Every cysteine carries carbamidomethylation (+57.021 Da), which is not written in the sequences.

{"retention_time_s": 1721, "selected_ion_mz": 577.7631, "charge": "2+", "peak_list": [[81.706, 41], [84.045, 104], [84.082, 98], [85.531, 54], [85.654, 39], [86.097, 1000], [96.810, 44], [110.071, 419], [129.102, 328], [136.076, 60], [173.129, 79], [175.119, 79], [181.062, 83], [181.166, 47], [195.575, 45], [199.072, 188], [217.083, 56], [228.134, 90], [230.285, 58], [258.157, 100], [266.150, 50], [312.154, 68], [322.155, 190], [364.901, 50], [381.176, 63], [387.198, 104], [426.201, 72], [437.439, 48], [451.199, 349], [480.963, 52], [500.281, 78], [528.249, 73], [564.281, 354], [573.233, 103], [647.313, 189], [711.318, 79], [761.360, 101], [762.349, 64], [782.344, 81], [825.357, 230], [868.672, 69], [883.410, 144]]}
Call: ESLNM(ox)IEM(ox)R [99%]
Elemental formula: C45H79N13O18S2; Calculated mass: 1153.5107 Da; Precursor mass error: +0.8 ppm; Share of listed intensity explained: 59%; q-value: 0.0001; Precursor neutral mass: 1153.512 Da; Order not shown by the fragments: E1-S2
Assignments:
- immonium E-H2O, 84.05
- immonium L/I, 86.10
- y1, 175.12
- b2-H2O, 199.07
- b2, 217.08
- int LN, 228.13
- y2-CH4SO, 258.16
- b3-H2O, 312.15
- y2, 322.16
- y3-CH4SO, 387.20
- b4-H2O, 426.20
- y3, 451.20
- y4-CH4SO, 500.28
- y4, 564.28
- b5-H2O, 573.23
- y5, 711.32
- y6-CH4SO, 761.36
- y6, 825.36

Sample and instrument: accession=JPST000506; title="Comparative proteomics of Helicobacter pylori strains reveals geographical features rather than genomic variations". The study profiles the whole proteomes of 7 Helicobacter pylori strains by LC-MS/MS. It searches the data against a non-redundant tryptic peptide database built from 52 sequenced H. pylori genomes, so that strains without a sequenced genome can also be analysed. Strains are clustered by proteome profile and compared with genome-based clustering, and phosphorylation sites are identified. Sample conditions: organism: Helicobacter pylori. The sample was digested using trypsin.